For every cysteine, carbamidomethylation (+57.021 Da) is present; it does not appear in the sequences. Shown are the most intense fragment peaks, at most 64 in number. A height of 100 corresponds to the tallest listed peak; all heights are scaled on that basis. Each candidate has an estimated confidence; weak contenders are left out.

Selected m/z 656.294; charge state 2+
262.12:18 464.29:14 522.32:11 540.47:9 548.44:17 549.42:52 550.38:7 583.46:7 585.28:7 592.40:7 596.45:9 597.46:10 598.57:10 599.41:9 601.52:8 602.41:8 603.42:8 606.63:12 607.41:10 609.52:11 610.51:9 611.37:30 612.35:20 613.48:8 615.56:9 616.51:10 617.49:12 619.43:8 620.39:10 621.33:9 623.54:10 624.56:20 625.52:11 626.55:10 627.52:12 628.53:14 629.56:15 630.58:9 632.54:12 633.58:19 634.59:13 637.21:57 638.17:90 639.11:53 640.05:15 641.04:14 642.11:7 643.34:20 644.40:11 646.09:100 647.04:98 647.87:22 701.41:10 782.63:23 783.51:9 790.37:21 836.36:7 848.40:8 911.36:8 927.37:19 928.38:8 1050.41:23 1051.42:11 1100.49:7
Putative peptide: not identified
Precursor neutral mass: 1310.573 Da

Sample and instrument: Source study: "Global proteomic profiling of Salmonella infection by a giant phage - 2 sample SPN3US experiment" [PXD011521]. The peptides result from digestion with trypsin. Recorded on LTQ Orbitrap Velos. Expect fragment mass errors of up to 0.5 m/z.